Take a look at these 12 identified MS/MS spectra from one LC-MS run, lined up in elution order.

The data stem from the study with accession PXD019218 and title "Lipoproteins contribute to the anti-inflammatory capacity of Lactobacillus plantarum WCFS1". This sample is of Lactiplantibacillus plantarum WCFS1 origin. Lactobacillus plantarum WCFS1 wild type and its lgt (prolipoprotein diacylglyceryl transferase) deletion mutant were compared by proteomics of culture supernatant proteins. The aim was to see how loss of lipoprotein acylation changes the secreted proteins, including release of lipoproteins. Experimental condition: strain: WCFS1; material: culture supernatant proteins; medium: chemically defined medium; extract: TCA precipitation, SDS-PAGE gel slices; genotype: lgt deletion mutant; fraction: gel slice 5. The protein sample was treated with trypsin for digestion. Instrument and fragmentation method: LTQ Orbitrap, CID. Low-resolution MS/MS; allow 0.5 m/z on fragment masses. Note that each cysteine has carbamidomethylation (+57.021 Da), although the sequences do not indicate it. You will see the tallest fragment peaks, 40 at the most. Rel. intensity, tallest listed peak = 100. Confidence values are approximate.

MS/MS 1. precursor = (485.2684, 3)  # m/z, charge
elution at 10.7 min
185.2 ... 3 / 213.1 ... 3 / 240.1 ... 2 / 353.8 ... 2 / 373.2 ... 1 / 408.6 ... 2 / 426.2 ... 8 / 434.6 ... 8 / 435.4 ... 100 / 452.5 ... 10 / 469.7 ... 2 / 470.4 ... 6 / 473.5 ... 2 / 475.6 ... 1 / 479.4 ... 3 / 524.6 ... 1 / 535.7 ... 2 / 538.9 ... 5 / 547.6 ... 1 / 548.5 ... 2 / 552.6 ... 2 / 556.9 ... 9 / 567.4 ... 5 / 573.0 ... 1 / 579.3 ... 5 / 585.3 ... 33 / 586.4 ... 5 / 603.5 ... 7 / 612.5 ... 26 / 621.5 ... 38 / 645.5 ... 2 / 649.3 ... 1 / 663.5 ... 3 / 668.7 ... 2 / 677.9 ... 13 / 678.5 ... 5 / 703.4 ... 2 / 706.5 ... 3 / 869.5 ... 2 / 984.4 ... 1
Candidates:
1. VLEKDYGSKVSTK (confidence 99%)
Precursor mass error: +0.7 ppm | Order not fixed by the main ion series: G7-K13
Interpreted peaks:
706.5  y7
869.5  y8 +Y
435.4  y8^2+
556.9  y10^2+ +KD
621.5  y11^2+ +E
677.9  y12^2+ +L
452.5  y12^3+
213.1  b2 +VL
470.4  b4 +EK
585.3  b5 +D
426.2  y8-H2O^2+
612.5  y11-H2O^2+
567.4  b5-H2O
185.2  a2
479.4  p-H2O^3+
586.4  b5 M+1

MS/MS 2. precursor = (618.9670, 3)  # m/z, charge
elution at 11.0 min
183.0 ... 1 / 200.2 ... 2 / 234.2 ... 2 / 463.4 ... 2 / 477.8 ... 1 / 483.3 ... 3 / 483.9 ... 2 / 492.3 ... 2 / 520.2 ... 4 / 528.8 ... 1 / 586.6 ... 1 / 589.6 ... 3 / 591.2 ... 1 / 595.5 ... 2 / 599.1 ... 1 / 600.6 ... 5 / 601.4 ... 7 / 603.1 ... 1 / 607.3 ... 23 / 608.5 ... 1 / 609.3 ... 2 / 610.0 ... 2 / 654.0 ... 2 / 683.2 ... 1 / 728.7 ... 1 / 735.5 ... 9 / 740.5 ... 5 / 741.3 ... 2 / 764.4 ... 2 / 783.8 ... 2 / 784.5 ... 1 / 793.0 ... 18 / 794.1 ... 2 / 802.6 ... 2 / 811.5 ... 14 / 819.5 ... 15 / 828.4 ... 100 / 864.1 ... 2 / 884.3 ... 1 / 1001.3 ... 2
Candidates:
1. AQADYQNSLDGSKKDSK (confidence 90%)
Precursor mass error: +2.0 ppm | Order not fixed by the main ion series: A1-Q2, Y5-D15, S16-K17
Interpreted peaks:
735.5  y13^2+
793.0  y14^2+ +D
828.4  y15^2+ +A
200.2  b2 +AQ
811.5  b15^2+
819.5  y15-H2O^2+
802.6  b15-H2O^2+

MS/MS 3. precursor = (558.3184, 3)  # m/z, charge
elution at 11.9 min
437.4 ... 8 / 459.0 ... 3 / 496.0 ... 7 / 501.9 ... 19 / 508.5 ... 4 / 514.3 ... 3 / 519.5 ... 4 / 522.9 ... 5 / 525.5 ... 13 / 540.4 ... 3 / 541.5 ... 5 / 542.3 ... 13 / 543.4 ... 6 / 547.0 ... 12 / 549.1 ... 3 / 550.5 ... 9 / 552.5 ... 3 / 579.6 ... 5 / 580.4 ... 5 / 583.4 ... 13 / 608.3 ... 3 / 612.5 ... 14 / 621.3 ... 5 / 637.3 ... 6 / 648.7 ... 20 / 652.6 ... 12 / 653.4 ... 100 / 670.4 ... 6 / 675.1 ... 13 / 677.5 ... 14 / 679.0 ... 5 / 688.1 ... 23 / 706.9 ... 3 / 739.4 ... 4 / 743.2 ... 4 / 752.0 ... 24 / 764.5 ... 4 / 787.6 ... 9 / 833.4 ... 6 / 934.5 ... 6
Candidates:
1. VAKTNPKTYQPALNK (confidence 99%)
Precursor mass error: +1.5 ppm | Order not fixed by the main ion series: P6-K7, P11-L13, N14-K15
Interpreted peaks:
542.3  y5
670.4  y6 +Q
833.4  y7 +Y
934.5  y8 +T
580.4  y10^2+ +PK
637.3  y11^2+ +N
688.1  y12^2+ +T
752.0  y13^2+ +K
501.9  y13^3+
787.6  y14^2+ +A
514.3  b5
739.4  b7 +PK
706.9  b13^2+
653.4  y6-NH3
583.4  a6
525.5  y14^3+ or y5-NH3
543.4  y5 M+1

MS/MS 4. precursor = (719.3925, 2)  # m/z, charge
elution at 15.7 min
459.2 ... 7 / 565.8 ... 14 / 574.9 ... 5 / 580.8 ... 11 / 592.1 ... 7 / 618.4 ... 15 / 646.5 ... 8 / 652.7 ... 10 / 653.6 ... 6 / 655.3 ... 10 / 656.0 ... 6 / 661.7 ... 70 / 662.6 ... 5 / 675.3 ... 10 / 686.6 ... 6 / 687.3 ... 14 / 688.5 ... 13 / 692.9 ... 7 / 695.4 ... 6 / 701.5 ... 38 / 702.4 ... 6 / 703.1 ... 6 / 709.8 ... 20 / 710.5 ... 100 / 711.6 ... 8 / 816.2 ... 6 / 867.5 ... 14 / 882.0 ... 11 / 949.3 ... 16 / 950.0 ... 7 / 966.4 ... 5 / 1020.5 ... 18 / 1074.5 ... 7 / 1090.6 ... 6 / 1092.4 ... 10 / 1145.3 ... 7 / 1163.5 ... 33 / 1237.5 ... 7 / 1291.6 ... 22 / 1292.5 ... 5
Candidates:
1. DSSQANFTKLAKK (confidence 99%)
Precursor mass error: +5.6 ppm | Order not fixed by the main ion series: N6-K9
Interpreted peaks:
459.2  y4
949.3  y8
1020.5  y9 +A
574.9  y10^2+ +Q
618.4  y11^2+ +S
661.7  y12^2+ +S
1092.4  b10
1163.5  b11 +A
1291.6  b12 +K
646.5  b12^2+
565.8  y10-H2O^2+
1074.5  b10-H2O
1145.3  b11-H2O
710.5  p-H2O^2+
1292.5  b12 M+1

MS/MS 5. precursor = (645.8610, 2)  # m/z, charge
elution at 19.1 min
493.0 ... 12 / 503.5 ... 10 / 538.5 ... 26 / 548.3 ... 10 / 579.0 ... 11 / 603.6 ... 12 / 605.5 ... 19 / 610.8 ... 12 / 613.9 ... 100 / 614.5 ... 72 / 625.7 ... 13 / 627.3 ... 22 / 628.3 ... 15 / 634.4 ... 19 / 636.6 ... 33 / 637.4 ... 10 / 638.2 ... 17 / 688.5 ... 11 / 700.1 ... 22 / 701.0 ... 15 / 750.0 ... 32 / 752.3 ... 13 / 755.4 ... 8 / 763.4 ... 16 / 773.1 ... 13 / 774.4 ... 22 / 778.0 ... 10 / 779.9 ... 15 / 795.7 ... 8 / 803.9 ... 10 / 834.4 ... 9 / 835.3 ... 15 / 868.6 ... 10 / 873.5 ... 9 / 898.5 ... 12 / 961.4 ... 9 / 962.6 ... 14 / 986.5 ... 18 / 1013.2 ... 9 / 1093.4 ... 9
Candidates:
1. SQIKANLLM[+15.9949]EK (confidence 90%)
Precursor mass error: +4.7 ppm | Order not fixed by the main ion series: S1-Q2, N6-L7, M9-K11
Interpreted peaks:
763.4  y6
834.4  y7 +A
962.6  y8 +K
538.5  y9^2+ +I
755.4  b7
868.6  b8 +L
636.6  p-H2O^2+

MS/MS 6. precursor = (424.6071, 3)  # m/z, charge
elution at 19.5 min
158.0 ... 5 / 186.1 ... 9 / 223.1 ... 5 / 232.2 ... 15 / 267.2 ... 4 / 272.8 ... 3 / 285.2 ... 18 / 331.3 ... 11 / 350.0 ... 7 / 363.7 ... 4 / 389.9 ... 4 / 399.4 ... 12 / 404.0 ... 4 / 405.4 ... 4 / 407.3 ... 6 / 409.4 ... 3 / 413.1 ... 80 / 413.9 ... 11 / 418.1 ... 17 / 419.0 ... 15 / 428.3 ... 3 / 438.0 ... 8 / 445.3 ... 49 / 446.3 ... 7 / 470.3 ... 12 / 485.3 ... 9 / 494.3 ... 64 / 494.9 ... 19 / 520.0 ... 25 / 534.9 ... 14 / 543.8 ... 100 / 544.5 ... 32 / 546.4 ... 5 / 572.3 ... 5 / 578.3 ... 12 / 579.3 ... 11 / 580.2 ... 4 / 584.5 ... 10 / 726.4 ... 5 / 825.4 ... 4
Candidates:
1. NAVLSKLTAVKK (confidence 99%)
Precursor mass error: +1.7 ppm | Order not fixed by the main ion series: N1-A2, K6-L7, A9-K12
Interpreted peaks:
445.3  y4
223.1  y4^2+
546.4  y5 +T
438.0  y8^2+ +SKL
494.3  y9^2+ +L
543.8  y10^2+ +V
186.1  b2 +NA
285.2  b3 +V
485.3  b5 +LS
726.4  b7 +KL
363.7  b7^2+
428.3  y4-NH3
534.9  y10-H2O^2+
267.2  b3-H2O
405.4  b8-H2O^2+
158.0  a2
446.3  y4 M+1

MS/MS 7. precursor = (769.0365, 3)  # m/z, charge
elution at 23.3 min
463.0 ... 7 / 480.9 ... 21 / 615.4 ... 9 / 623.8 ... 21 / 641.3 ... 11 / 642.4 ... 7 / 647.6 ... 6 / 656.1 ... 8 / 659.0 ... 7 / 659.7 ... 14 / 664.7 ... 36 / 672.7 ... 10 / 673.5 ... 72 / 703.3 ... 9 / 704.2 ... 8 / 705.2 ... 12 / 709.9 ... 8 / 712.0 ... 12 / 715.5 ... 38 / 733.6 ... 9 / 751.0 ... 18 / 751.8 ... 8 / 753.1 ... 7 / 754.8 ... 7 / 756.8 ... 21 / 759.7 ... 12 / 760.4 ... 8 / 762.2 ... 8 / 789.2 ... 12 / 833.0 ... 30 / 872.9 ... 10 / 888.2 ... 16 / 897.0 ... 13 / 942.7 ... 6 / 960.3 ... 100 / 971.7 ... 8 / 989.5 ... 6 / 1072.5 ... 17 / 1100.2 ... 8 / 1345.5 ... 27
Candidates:
1. DPNWQPEHNQVPTTTNDALK (confidence 90%)
Precursor mass error: +4.6 ppm | Order not fixed by the main ion series: D1-W4, P6-Q10, P12-T13, T14-K20
Interpreted peaks:
762.2  y7
960.3  y9 +PT
480.9  y9^2+
833.0  y15^2+
897.0  y16^2+ +Q
641.3  b5
623.8  b10^2+
1345.5  b11 +V
673.5  b11^2+
664.7  b11-H2O^2+ or b11-NH3^2+

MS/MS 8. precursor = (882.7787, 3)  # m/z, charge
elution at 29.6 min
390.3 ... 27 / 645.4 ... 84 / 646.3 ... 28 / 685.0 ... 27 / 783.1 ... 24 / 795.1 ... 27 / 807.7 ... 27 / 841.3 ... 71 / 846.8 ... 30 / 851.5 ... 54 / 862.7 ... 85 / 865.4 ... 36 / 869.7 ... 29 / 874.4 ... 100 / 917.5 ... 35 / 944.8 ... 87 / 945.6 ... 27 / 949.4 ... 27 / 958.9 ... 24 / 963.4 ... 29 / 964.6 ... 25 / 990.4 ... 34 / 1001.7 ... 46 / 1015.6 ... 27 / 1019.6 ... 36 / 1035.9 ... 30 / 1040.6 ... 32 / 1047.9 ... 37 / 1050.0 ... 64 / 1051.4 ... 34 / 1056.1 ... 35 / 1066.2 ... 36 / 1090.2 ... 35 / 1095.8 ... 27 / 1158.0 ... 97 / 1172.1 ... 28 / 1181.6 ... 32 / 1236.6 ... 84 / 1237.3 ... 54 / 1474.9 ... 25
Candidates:
1. KYQSVDEIPDGATIAIADNPSQASR (confidence 90%)
Precursor mass error: +7.9 ppm | Order not fixed by the main ion series: K1-A15, S21-Q22, A23-S24
Interpreted peaks:
645.4  y6
874.4  y8 +DN
795.1  b15^2+
851.5  b16^2+ +I
944.8  b18^2+ +AD
1001.7  b19^2+ +N
1050.0  b20^2+ +P
1158.0  b22^2+ +SQ
1236.6  b24^2+ +AS
963.4  b8 or y19^2+
646.3  y6 M+1

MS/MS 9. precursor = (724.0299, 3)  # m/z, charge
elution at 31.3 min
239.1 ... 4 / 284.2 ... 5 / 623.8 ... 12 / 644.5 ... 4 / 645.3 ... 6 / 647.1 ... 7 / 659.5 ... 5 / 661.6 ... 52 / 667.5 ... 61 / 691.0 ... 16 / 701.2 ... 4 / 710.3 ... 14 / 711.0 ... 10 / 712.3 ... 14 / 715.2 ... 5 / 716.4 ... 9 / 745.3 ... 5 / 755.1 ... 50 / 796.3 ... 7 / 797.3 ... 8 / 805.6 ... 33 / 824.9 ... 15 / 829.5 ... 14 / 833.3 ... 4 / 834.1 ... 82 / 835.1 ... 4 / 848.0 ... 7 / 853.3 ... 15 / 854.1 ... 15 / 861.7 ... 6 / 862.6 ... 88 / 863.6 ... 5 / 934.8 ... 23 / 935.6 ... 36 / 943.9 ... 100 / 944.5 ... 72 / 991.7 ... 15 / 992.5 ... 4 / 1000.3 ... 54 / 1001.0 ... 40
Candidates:
1. GIIYNTAGSNYNFKYMSVK (confidence 99%)
Precursor mass error: +5.2 ppm | Order not fixed by the main ion series: G1-I2, A7-G8, S9-K19
Interpreted peaks:
691.0  y11^2+
755.1  y13^2+ +AG
805.6  y14^2+ +T
862.6  y15^2+ +N
943.9  y16^2+ +Y
1000.3  y17^2+ +I
667.5  y17^3+
284.2  b3 +GII
710.3  y12-H2O^2+
796.3  y14-H2O^2+
623.8  y16-H2O^3+
645.3  b6-NH3
715.2  b7-H2O
716.4  b7-NH3
991.7  b10 or y17-H2O^2+

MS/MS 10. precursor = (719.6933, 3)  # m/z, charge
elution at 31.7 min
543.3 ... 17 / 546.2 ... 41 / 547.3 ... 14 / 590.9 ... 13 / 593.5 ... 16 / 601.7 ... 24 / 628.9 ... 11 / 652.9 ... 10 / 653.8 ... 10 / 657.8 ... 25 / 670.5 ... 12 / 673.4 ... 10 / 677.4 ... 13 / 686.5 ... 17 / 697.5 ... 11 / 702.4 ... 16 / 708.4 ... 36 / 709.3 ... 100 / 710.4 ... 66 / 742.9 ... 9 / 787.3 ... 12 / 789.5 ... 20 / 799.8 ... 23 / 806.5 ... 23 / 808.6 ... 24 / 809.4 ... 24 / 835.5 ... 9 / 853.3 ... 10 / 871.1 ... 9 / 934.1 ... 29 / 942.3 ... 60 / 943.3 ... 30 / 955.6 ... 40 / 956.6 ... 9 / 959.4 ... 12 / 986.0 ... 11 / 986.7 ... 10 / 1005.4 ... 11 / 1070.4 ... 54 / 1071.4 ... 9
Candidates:
1. WSNGDKVTAKDFVYGWQR (confidence 99%)
Precursor mass error: +6.5 ppm | Order not fixed by the main ion series: N3-V7, T8-A9, F12-V13, G15-R18
Interpreted peaks:
546.2  y4
709.3  y5 +Y
955.6  y7 +FV
1070.4  y8 +D
942.3  y16^2+
628.9  y16^3+
986.0  y17^2+ +S
787.3  b7
959.4  b9 +TA
601.7  b11^2+ +KD
806.5  b14^2+ +FVY
590.9  y15^3+ or y9-H2O^2+
547.3  y4 M+1
956.6  y7 M+1
1071.4  y8 M+1

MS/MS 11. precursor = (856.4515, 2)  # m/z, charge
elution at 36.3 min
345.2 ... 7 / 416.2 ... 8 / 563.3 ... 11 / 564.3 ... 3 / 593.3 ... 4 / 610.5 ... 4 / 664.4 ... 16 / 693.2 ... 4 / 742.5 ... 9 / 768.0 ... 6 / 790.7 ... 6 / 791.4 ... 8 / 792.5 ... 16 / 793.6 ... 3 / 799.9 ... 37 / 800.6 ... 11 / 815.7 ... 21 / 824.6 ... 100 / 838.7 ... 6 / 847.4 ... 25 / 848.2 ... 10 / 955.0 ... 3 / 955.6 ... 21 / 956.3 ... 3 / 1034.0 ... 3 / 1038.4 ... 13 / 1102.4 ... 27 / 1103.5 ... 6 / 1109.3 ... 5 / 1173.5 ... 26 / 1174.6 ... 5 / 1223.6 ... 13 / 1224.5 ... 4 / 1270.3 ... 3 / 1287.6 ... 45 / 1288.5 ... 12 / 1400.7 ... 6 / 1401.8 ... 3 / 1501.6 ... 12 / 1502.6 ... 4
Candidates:
1. IPTINAM[+15.9949]YQTFAGLR (confidence 99%)
Precursor mass error: +7.1 ppm | Order not fixed by the main ion series: G13-R15
Interpreted peaks:
345.2  y3 +GLR
416.2  y4 +A
563.3  y5 +F
664.4  y6 +T
792.5  y7 +Q
955.6  y8 +Y
1102.4  y9 +M[+15.9949]
1173.5  y10 +A
1287.6  y11 +N
1400.7  y12 +I
1501.6  y13 +T
799.9  y14^2+ +P
610.5  b6
742.5  y13-H2O^2+
593.3  b6-NH3
847.4  p-H2O^2+
848.2  p-NH3^2+
564.3  y5 M+1
793.6  y7 M+1
1103.5  y9 M+1
1174.6  y10 M+1
1288.5  y11 M+1
1401.8  y12 M+1
1502.6  y13 M+1

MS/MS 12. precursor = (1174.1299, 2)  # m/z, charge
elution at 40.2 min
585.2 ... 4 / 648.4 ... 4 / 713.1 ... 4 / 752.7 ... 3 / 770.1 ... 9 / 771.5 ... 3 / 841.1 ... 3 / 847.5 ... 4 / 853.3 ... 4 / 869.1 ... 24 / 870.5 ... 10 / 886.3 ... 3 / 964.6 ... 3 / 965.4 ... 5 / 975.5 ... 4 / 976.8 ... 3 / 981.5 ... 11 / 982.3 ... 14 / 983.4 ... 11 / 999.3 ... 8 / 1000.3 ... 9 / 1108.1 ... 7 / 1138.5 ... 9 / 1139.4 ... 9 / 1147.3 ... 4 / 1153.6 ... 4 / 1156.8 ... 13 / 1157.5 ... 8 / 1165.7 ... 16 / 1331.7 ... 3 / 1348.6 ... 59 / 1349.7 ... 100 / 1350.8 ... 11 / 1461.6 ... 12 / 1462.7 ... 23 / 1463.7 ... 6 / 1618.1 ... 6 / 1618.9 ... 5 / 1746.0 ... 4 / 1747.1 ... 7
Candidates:
1. QLMNDQGVIPIYQQASATLTR (confidence 90%)
Precursor mass error: +19.2 ppm | Order not fixed by the main ion series: Q1-D5, Q6-V8, P10-I11, Q14-A15, S16-R21
Interpreted peaks:
648.4  y6
847.5  y8 +QA
975.5  y9 +Q
1138.5  y10 +Y
1348.6  y12 +PI
1461.6  y13 +I
1746.0  y16 +QGV
886.3  b8
999.3  b9 +I
1331.7  y12-NH3
585.2  b5-NH3
713.1  b6-NH3
770.1  b7-NH3
869.1  b8-NH3
981.5  b9-H2O
982.3  b9-NH3
983.4  b9-NH3 M+1